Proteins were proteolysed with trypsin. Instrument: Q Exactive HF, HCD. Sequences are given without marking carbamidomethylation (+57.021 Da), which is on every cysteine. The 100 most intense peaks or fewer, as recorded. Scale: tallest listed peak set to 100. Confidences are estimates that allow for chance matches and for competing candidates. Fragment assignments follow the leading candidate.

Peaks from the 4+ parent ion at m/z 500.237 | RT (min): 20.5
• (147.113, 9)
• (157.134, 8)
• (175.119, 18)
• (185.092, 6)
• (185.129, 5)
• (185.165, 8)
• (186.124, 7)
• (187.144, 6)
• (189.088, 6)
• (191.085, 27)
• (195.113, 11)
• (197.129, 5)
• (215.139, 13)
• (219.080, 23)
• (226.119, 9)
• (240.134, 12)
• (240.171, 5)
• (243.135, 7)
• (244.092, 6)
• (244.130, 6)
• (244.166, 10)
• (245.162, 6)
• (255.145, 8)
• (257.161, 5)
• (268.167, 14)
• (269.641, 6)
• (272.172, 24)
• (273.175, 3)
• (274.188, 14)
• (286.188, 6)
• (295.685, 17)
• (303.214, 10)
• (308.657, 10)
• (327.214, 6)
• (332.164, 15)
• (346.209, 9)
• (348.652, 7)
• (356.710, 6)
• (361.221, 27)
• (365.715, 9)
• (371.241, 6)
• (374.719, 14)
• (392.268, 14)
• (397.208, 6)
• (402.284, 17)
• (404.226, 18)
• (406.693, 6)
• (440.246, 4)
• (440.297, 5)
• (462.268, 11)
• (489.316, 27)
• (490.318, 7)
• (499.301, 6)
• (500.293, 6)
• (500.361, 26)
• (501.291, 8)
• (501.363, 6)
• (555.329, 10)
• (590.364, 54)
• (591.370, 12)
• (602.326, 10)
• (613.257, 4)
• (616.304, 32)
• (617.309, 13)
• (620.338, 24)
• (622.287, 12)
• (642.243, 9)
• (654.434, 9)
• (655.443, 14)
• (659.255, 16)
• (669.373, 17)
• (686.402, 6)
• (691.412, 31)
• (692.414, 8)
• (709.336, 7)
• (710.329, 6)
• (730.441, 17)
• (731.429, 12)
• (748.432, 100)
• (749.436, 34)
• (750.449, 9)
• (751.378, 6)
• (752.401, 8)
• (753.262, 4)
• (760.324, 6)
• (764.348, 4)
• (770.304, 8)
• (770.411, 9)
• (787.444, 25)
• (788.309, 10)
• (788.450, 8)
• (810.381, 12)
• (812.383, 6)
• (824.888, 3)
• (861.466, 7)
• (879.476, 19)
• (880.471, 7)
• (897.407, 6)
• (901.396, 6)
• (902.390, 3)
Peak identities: 147.11 y1, 303.21 y2, 402.28 y3, 489.32 y4, 245.16 y4^2, 590.36 y5, 295.69 y5^2, 691.41 y6, 346.21 y6^2, 748.43 y7, 374.72 y7^2, 879.48 y8, 440.25 y8^2, 219.08 b2, 332.16 b3, 286.19 y2-NH3, 365.72 y7-H2O^2, 861.47 y8-H2O, 824.89 y15-H2O^2, 268.17 b3-CH4SO, 397.21 b4-CH4SO, 812.38 b8-CH4SO, 191.09 a2, 490.32 y4 iso1, 591.37 y5 iso1, 692.41 y6 iso1, 749.44 y7 iso1
Proposed peptides:
1. M(+15.99)ALEGKDDNEMGTTSVRK (99%)
PTMs: oxidation on M1; Elemental formula: C79H136N24O32S2; Theoretical neutral mass: 1996.9194 Da; Intensity explained: 41%; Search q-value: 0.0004; Order not fixed by the main ion series: M1-A2, E4-E10